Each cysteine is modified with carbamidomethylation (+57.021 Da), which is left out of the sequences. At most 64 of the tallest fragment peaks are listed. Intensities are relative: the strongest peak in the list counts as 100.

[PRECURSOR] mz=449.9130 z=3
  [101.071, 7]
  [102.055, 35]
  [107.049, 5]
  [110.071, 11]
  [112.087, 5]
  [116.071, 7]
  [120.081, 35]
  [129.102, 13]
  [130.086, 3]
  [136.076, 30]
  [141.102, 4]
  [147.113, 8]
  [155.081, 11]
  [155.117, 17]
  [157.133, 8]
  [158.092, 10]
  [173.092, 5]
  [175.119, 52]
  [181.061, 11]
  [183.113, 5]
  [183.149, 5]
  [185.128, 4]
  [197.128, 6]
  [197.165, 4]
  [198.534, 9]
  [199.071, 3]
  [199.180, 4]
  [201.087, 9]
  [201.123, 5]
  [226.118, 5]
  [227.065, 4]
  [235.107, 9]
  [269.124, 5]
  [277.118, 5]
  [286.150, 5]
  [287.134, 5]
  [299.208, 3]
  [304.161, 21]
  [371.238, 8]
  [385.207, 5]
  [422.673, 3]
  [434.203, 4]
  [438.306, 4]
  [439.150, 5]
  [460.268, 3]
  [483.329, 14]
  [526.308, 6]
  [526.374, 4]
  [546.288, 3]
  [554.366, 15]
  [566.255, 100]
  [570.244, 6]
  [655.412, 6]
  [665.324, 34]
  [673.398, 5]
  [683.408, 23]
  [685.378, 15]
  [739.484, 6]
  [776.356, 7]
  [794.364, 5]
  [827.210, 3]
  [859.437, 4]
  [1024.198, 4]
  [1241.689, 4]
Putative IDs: not identified

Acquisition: Source organism: Schistosoma mansoni. Proteins were digested with trypsin. Instrument for these spectra: Q Exactive HF.